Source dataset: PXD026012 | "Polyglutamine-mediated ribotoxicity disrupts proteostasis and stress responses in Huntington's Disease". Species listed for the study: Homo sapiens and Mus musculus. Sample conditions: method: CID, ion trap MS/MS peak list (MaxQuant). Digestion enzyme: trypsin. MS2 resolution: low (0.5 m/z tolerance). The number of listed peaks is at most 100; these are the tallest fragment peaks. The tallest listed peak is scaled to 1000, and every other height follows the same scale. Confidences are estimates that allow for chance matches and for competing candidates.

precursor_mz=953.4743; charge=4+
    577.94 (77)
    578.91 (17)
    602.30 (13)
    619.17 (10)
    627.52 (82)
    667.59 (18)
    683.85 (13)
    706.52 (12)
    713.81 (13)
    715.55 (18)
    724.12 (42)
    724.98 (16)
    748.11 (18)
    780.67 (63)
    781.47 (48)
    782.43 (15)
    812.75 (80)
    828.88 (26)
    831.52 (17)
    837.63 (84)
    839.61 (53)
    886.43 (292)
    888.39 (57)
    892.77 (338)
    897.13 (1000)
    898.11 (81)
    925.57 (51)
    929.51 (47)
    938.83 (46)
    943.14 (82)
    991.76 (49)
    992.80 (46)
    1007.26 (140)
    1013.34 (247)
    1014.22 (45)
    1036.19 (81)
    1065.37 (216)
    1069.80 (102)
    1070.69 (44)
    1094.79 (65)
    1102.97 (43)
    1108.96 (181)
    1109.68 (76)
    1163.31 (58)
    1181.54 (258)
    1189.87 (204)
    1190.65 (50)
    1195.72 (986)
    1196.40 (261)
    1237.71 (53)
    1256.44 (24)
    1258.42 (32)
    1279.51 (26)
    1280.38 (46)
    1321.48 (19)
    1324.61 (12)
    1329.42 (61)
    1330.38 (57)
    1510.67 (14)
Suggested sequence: INPYMSSPC[+57.0215]HIEMILTEK[+43.0058]EQIVPKPEEEVAQK
Estimated confidence: highly likely
PTMs: carbamidomethylation on C9 and carbamylation on K18
Molecular formula: C166H268N42O54S3
Precursor mass error: +0.1 ppm
Share of listed intensity explained: 44%
Backbone bonds with an ion: 12 of 31
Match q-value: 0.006
Neutral mass: 3809.868 Da
Stretches of unproven order: I1-N2, P3-Y4, P8-I11, E12-I14, T16-K18, E19-I21, P23-K24, P25-K32
Fragment matches: 929.51 y8 | 577.94 y10++ | 627.52 y11++ | 1013.34 y17++ | 1069.80 y18++ | 1256.44 y21++ | 1007.26 y25+++ | 1036.19 y26+++ | 1065.37 y27+++ | 1108.96 y28+++ | 1195.72 y30+++ | 837.63 b14++ | 1094.79 b18++ | 1279.51 b21++ | 1329.42 b22++ | 886.43 b22+++